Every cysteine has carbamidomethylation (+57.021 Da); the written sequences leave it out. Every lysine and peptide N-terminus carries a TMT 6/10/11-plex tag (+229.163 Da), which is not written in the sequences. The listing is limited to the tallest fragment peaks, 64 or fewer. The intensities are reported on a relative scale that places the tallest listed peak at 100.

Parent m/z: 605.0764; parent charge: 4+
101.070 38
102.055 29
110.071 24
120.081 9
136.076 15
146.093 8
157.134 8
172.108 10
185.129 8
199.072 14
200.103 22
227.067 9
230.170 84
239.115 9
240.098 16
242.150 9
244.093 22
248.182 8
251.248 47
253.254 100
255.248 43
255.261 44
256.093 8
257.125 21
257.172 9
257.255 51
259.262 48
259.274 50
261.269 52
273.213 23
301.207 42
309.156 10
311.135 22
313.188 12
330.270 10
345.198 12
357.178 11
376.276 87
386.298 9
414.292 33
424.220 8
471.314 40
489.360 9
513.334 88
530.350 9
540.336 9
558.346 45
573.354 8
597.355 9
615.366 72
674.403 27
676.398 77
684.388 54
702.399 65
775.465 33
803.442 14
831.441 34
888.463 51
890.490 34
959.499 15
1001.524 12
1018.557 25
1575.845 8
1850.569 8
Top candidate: AIGSGSEGAQQALQDVYHK
Probability: 0.99
Could also be: none
Formula: C99[13C]8H171N27[15N]2O34 | Calculated mass: 2416.2752 Da | Precursor error: +0.5 ppm | Intensity explained: 67% | Bonds covered: 15 of 18 | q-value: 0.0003 | Neutral mass: 2416.276 Da
Matched peaks: 101.070 [immonium Q], 102.055 [immonium E], 110.071 [immonium H], 136.076 [immonium Y], 157.134 [internal-AL-CO], 172.108 [internal-AQ-CO], 185.129 [internal-AL], 200.103 [internal-AQ], 230.170 [intact tag], 242.150 [internal-LQ], 244.093 [internal-QD], 257.125 [internal-QQ], 257.172 [y2++], 273.213 [a1], 301.207 [b1], 313.188 [internal-QAL], 357.178 [internal-LQD], 376.276 [y1], 386.298 [a2], 414.292 [b2], 471.314 [b3], 513.334 [y2], 530.350 [a4], 540.336 [b4-H2O], 558.346 [b4], 597.355 [b5-H2O], 615.366 [b5], 674.403 [a6], 676.398 [y3], 684.388 [b6-H2O], 702.399 [b6], 775.465 [y4], 803.442 [a7], 831.441 [b7], 888.463 [b8], 890.490 [y5], 959.499 [b9], 1001.524 [y6-NH3], 1018.557 [y6]

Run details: This sample is of Mytilus galloprovincialis origin. Sample details: material: oocytes; multiplexed conditions: seawater control, DMSO 1.5 M, ethylene glycol 1.5 M, each cryoprotectant with flash freezing or monitored slow freezing; fraction: 4. The peptides result from digestion with trypsin. What were the spectra measured on? LTQ Orbitrap Elite.